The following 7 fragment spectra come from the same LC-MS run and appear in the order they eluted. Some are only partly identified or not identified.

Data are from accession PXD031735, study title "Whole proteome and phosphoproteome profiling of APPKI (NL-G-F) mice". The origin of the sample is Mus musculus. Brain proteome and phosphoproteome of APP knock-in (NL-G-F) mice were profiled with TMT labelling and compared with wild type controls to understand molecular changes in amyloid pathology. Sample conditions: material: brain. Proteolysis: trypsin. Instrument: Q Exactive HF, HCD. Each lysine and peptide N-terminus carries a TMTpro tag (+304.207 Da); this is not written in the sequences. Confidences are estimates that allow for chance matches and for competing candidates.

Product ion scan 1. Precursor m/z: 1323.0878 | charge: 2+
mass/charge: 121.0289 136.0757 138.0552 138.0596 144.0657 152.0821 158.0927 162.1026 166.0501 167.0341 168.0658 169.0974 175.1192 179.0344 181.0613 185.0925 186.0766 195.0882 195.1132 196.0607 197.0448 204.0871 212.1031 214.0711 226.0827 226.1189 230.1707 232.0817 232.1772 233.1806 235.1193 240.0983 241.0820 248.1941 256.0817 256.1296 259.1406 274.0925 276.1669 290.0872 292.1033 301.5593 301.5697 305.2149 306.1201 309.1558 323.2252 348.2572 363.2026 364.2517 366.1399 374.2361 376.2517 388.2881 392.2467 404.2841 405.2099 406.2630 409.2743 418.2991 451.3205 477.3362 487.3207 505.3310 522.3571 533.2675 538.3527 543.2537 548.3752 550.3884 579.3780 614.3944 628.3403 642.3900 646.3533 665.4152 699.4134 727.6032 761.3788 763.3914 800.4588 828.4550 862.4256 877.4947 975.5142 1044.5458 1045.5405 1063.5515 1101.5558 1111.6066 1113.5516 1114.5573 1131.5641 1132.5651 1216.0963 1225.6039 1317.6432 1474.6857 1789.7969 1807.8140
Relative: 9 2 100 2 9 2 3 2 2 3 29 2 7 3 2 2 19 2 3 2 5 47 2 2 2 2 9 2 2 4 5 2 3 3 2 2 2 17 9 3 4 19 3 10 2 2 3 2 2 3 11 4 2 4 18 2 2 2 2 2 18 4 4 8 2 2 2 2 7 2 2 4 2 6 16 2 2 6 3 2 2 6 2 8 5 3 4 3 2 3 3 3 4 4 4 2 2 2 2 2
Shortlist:
1. SLHGEFS[+79.9663]ASDS[+79.9663]SLTDIQETR via the M+1 peak: 0.50
2. SLHGEFSAS[+79.9663]DSS[+79.9663]LTDIQETR via the M+1 peak: 0.25
3. SLHGEFS[+79.9663]ASDSS[+79.9663]LTDIQETR via the M+1 peak: 0.15
4. SLHGEFSAS[+79.9663]DS[+79.9663]SLTDIQETR via the M+1 peak: 0.05
Peak identities (first sequence):
- 175.1192: y1
- 276.1669: y2
- 405.2099: y3
- 533.2675: y4
- 646.3533: y5
- 761.3788: y6
- 862.4256: y7
- 392.2467: b1
- 505.3310: b2
- 642.3900: b3
- 699.4134: b4
- 828.4550: b5
- 975.5142: b6
- 158.0927: y1-NH3
- 259.1406: y2-NH3
- 628.3403: y5-H2O
- 1131.5641: y10-H3PO4
- 487.3207: b2-H2O
- 1044.5458: b7-H3PO4
- 1317.6432: b10-H3PO4
- 364.2517: a1
- 477.3362: a2
- 614.3944: a3
- 800.4588: a5
- 305.2149: cleaved tag
- 1045.5405: b7-H3PO4 M+1
- 1132.5651: y10-H3PO4 M+1

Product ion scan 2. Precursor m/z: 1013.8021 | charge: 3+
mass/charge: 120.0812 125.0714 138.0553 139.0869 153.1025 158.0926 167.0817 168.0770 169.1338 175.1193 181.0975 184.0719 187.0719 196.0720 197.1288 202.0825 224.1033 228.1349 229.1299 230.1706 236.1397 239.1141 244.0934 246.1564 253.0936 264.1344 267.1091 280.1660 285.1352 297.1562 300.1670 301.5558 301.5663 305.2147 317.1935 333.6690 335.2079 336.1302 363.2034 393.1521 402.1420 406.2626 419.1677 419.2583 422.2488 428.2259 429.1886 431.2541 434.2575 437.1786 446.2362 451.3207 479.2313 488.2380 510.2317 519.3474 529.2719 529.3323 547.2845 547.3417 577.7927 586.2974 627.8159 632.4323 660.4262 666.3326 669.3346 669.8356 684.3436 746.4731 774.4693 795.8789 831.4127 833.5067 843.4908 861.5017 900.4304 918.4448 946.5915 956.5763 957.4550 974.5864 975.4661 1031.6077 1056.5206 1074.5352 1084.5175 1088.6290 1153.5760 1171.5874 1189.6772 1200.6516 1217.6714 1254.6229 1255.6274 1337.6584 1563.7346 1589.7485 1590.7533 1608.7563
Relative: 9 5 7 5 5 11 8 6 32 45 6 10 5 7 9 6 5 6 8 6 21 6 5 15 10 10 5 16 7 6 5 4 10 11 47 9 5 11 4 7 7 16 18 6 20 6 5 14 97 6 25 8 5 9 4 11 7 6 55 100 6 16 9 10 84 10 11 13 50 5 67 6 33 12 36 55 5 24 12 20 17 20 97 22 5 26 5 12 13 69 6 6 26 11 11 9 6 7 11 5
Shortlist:
1. ELLNSLGGESSGGT[+79.9663]T[+79.9663]PVGSFHTEAAR via the M+1 peak: 0.40
2. ELLNSLGGESS[+79.9663]GGTT[+79.9663]PVGSFHTEAAR via the M+1 peak: 0.40
3. ELLNSLGGES[+79.9663]SGGTT[+79.9663]PVGSFHTEAAR via the M+1 peak: 0.20
Peak identities (first sequence):
- 175.1193: y1
- 246.1564: y2
- 317.1935: y3
- 446.2362: y4
- 547.2845: y5
- 684.3436: y6
- 831.4127: y7
- 918.4448: y8
- 975.4661: y9
- 488.2380: y9++
- 1074.5352: y10
- 1171.5874: y11
- 586.2974: y11++
- 434.2575: b1
- 547.3417: b2
- 660.4262: b3
- 774.4693: b4
- 861.5017: b5
- 974.5864: b6
- 1031.6077: b7
- 1088.6290: b8
- 1217.6714: b9
- 158.0926: y1-NH3
- 229.1299: y2-NH3
- 300.1670: y3-NH3
- 428.2259: y4-H2O
- 529.2719: y5-H2O
- 666.3326: y6-H2O
- 333.6690: y6-H2O++
- 900.4304: y8-H2O
- 957.4550: y9-H2O
- 479.2313: y9-H2O++
- 1056.5206: y10-H2O
- 1153.5760: y11-H2O
- 1254.6229: y12-H3PO4
- 627.8159: y12-H3PO4++
- 529.3323: b2-H2O
- 843.4908: b5-H2O
- 956.5763: b6-H2O
- 1200.6516: b9-NH3
- 406.2626: a1
- 519.3474: a2
- 632.4323: a3
- 746.4731: a4
- 833.5067: a5
- 946.5915: a6
- 1189.6772: a9
- 169.1338: internal-PV-CO
- 184.0719: internal-NS-H2O
- 187.0719: internal-GE
- 197.1288: internal-PV
- 202.0825: internal-NS
- 228.1349: internal-LN
- 239.1141: internal-HT
- 244.0934: internal-GGE
- 285.1352: internal-FH
- 429.1886: internal-GSFH
- 120.0812: F immonium
- 305.2147: cleaved tag
- 1255.6274: y12-H3PO4 M+1

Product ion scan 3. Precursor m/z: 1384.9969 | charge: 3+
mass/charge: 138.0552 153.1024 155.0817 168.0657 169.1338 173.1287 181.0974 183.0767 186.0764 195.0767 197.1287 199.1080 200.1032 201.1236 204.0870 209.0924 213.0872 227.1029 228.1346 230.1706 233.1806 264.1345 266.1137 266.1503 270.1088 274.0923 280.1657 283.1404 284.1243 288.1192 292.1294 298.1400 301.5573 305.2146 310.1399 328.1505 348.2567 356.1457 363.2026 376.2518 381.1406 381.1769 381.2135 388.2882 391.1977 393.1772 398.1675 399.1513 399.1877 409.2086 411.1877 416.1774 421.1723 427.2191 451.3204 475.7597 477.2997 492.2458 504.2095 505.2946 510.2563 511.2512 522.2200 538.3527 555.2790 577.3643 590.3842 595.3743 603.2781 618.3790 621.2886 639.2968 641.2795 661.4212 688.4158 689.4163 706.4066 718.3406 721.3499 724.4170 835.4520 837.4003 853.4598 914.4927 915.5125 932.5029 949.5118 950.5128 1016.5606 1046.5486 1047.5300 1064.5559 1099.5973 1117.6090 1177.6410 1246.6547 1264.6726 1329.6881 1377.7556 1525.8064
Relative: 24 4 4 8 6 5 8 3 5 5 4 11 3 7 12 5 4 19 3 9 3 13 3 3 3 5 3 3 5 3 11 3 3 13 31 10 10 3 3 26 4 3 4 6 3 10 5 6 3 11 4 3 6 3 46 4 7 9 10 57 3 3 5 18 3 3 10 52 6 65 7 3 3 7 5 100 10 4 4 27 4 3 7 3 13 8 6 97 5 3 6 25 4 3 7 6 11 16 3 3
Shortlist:
1. AELAPETTET[+79.9663]PVET[+79.9663]PETVQATDLSLNPEEGSK via the M+1 peak: 0.55
2. AELAPETTET[+79.9663]PVETPETVQAT[+79.9663]DLSLNPEEGSK via the M+1 peak: 0.25
3. AELAPETTET[+79.9663]PVETPET[+79.9663]VQATDLSLNPEEGSK via the M+1 peak: 0.15
Peak identities (first sequence):
- 451.3204: y1
- 538.3527: y2
- 595.3743: y3
- 724.4170: y4
- 853.4598: y5
- 950.5128: y6
- 475.7597: y6++
- 1064.5559: y7
- 1177.6410: y8
- 1264.6726: y9
- 1377.7556: y10
- 376.2518: b1
- 505.2946: b2
- 618.3790: b3
- 689.4163: b4
- 915.5125: b6
- 1016.5606: b7
- 1117.6090: b8
- 1246.6547: b9
- 577.3643: y3-H2O
- 706.4066: y4-H2O
- 835.4520: y5-H2O
- 932.5029: y6-H2O
- 1046.5486: y7-H2O
- 1047.5300: y7-NH3
- 1099.5973: b8-H2O
- 1329.6881: b10-H3PO4
- 1525.8064: b12-H3PO4
- 348.2567: a1
- 477.2997: a2
- 590.3842: a3
- 661.4212: a4
- 169.1338: internal-PV-CO
- 173.1287: internal-TV-CO
- 197.1287: internal-PV
- 199.1080: internal-PE-CO
- 200.1032: internal-QA
- 201.1236: internal-TV
- 209.0924: internal-PE-H2O
- 227.1029: internal-PE
- 228.1346: internal-VQ
- 270.1088: internal-ATD-H2O
- 288.1192: internal-ATD
- 298.1400: internal-APE
- 310.1399: internal-PET-H2O
- 328.1505: internal-PET
- 356.1457: internal-PEE
- 399.1877: internal-APET
- 416.1774: internal-QATD
- 427.2191: internal-PETV
- 555.2790: internal-PETVQ
- 305.2146: cleaved tag

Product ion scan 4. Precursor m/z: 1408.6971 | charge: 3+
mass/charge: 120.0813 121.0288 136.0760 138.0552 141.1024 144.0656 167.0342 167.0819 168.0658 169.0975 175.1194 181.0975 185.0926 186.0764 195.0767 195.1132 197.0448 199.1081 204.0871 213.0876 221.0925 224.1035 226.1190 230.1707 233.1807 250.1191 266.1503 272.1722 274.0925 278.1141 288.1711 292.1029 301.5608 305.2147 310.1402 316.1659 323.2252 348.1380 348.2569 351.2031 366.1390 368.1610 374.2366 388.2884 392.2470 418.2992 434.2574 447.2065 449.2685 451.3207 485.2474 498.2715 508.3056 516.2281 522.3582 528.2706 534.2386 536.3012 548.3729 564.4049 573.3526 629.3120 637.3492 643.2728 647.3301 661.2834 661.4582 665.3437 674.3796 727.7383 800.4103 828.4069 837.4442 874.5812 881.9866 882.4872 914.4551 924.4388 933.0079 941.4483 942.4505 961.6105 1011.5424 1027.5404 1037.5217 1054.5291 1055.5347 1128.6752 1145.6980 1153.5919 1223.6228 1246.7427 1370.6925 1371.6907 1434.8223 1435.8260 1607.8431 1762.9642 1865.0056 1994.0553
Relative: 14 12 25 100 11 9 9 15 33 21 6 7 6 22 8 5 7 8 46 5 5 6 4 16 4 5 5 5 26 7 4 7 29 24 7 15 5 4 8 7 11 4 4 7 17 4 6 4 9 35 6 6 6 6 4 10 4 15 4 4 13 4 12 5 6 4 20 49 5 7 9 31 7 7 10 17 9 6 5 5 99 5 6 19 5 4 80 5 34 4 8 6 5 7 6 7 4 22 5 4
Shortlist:
1. SGSEYNLPAFMSLYSPTET[+79.9663]PSGSSTTPSSGRPLK via the M+2 peak: 0.40
2. SGSEYNLPAFMSLYS[+79.9663]PTETPSGSSTTPSSGRPLK via the M+2 peak: 0.30
3. SGSEYNLPAFMS[+79.9663]LYSPTETPSGSSTTPSSGRPLK via the M+2 peak: 0.15
4. SGSEYNLPAFMSLYSPT[+79.9663]ETPSGSSTTPSSGRPLK via the M+2 peak: 0.05
Peak identities (first sequence):
- 451.3207: y1
- 564.4049: y2
- 661.4582: y3
- 874.5812: y5
- 961.6105: y6
- 1145.6980: y8
- 573.3526: y8++
- 1246.7427: y9
- 1434.8223: y11
- 1762.9642: y15
- 881.9866: y15++
- 392.2470: b1
- 449.2685: b2
- 536.3012: b3
- 665.3437: b4
- 828.4069: b5
- 942.4505: b6
- 1055.5347: b7
- 1223.6228: b9
- 1370.6925: b10
- 1128.6752: y8-NH3
- 647.3301: b4-H2O
- 924.4388: b6-H2O
- 1037.5217: b7-H2O
- 508.3056: a3
- 637.3492: a4
- 800.4103: a5
- 914.4551: a6
- 1027.5404: a7
- 141.1024: internal-PA-CO
- 167.0819: internal-SP-H2O
- 169.0975: internal-PA
- 181.0975: internal-PT-H2O
- 185.0926: internal-SP
- 199.1081: internal-PT
- 250.1191: internal-YN-CO
- 278.1141: internal-YN
- 316.1659: internal-PAF
- 447.2065: internal-PAFM
- 485.2474: internal-PSSGR
- 534.2386: internal-PAFMS
- 120.0813: F immonium
- 136.0760: Y immonium
- 305.2147: cleaved tag
- 882.4872: y15++ M+1
- 1371.6907: b10 M+1
- 1435.8260: y11 M+1

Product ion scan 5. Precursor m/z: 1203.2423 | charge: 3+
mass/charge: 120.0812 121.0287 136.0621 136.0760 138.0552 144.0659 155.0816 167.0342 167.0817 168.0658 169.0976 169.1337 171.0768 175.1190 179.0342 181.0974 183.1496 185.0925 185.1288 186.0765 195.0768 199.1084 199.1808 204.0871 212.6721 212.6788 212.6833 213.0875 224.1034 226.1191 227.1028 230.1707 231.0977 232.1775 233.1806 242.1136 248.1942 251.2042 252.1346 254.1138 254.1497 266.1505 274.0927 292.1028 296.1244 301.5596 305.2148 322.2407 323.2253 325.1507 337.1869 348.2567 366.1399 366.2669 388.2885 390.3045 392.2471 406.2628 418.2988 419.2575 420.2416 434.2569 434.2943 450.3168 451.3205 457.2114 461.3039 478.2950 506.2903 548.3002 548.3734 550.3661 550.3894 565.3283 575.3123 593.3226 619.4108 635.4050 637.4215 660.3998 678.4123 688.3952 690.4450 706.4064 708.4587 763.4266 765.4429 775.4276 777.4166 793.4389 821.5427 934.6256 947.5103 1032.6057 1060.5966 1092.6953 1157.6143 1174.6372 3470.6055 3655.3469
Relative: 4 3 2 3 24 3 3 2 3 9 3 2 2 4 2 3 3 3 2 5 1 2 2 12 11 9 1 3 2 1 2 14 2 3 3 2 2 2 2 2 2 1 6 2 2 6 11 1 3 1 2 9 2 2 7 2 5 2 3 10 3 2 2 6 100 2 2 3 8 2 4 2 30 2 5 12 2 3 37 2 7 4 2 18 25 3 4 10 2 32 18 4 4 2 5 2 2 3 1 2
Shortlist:
1. NSSLSPGLNT[+79.9663]S[+79.9663]N[+0.9840]GDGSETETTSAILASVK via the M+1 peak: 0.20
2. NSSLSPGLNT[+79.9663]S[+79.9663]NGDGSETETTSAILASVK via the M+2 peak: 0.05
3. NSSLSPGLNTS[+79.9663]NGDGS[+79.9663]ETETTSAILASVK via the M+2 peak: 0.05
4. NSSLSPGLNTS[+79.9663]NGDGSET[+79.9663]ETTSAILASVK via the M+2 peak: 0.05
5. another sequence or form: 0.65
Peak identities (first sequence):
- 451.3205: y1
- 550.3894: y2
- 637.4215: y3
- 708.4587: y4
- 821.5427: y5
- 934.6256: y6
- 1092.6953: y8
- 419.2575: b1
- 506.2903: b2
- 593.3226: b3
- 706.4064: b4
- 793.4389: b5
- 947.5103: b7
- 1060.5966: b8
- 1174.6372: b9
- 434.2943: y1-NH3
- 619.4108: y3-H2O
- 690.4450: y4-H2O
- 575.3123: b3-H2O
- 688.3952: b4-H2O
- 775.4276: b5-H2O
- 1157.6143: b9-NH3
- 478.2950: a2
- 565.3283: a3
- 678.4123: a4
- 765.4429: a5
- 1032.6057: a8
- 155.0816: internal-PG
- 167.0817: internal-SP-H2O
- 185.0925: internal-SP
- 185.1288: internal-AI
- 213.0875: internal-ET-H2O
- 224.1034: internal-SPG-H2O
- 231.0977: internal-ET
- 242.1136: internal-SPG
- 305.2148: cleaved tag

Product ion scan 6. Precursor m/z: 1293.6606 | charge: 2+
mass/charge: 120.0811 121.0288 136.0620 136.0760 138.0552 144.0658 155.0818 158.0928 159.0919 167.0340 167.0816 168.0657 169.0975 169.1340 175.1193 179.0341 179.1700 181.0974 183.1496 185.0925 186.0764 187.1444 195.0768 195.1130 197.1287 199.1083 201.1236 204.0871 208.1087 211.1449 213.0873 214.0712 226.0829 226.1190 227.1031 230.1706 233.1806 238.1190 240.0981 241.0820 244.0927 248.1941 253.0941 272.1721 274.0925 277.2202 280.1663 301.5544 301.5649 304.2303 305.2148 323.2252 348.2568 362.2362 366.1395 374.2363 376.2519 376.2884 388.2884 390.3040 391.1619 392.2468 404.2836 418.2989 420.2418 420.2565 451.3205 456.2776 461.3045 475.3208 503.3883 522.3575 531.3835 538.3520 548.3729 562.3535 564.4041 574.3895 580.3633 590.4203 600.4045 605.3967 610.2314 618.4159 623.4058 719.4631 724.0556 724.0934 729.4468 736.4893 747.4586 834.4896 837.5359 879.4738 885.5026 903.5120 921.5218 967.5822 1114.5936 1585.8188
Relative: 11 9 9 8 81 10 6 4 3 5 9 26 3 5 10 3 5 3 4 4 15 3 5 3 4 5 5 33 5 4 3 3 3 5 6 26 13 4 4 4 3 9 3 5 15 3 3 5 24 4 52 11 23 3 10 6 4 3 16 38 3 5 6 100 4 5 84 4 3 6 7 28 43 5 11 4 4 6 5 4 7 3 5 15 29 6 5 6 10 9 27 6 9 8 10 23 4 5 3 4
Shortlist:
1. LISESS[+79.9663]PMNEFETLTAK via the M+1 peak: 0.95
Modified residues: phosphorylation on S6
Stretches of unproven order: S6-E12
Peak identities:
- 451.3205: y1
- 522.3575: y2
- 623.4058: y3
- 736.4893: y4
- 837.5359: y5
- 418.2989: b1
- 531.3835: b2
- 618.4159: b3
- 747.4586: b4
- 834.4896: b5
- 605.3967: y3-H2O
- 719.4631: y4-NH3
- 600.4045: b3-H2O
- 729.4468: b4-H2O
- 903.5120: b6-H3PO4
- 390.3040: a1
- 503.3883: a2
- 590.4203: a3
- 201.1236: internal-IS
- 226.0829: internal-NE-H2O
- 244.0927: internal-NE
- 391.1619: internal-NEF
- 120.0811: F immonium
- 305.2148: cleaved tag

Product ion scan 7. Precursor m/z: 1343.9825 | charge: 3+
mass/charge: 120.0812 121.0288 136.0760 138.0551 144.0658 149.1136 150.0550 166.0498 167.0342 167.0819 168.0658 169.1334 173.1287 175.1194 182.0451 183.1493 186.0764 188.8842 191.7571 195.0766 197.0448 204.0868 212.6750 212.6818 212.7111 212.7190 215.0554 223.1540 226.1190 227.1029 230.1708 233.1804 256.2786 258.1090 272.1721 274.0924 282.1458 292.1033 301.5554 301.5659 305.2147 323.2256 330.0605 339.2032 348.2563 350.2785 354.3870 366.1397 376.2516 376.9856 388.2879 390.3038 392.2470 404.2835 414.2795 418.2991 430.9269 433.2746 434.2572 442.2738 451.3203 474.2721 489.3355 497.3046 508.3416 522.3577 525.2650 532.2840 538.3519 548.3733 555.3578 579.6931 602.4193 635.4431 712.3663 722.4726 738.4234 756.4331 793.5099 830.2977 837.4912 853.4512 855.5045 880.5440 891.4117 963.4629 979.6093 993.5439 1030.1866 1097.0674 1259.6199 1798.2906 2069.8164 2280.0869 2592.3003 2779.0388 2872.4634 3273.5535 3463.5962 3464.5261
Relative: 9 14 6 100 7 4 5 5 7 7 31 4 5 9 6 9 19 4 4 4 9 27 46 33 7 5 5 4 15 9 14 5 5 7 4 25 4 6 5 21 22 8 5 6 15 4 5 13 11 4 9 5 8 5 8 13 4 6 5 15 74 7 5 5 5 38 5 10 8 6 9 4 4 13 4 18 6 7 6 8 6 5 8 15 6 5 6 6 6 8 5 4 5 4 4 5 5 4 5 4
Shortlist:
1. HLSNVSSTGSIDM[+15.9949]VDS[+79.9663]PQ[+0.9840]LAT[+79.9663]LADEVSASLAK via the M+1 peak: 0.20
2. HLSNVS[+79.9663]STGSIDM[+15.9949]VDS[+79.9663]PQLATLADEVSASLAK via the M+2 peak: 0.15
3. HLSNVSSTGSIDM[+15.9949]VDS[+79.9663]PQLAT[+79.9663]LADEVSASLAK via the M+2 peak: 0.10
4. HLSNVSS[+79.9663]TGSIDM[+15.9949]VDS[+79.9663]PQLATLADEVSASLAK via the M+2 peak: 0.10
5. another sequence or form: 0.45
Peak identities (first sequence):
- 451.3203: y1
- 522.3577: y2
- 635.4431: y3
- 722.4726: y4
- 793.5099: y5
- 880.5440: y6
- 979.6093: y7
- 442.2738: b1
- 555.3578: b2
- 756.4331: b4
- 855.5045: b5
- 738.4234: b4-H2O
- 837.4912: b5-H2O
- 414.2795: a1
- 366.1397: internal-LAT[+79.9663]
- 305.2147: cleaved tag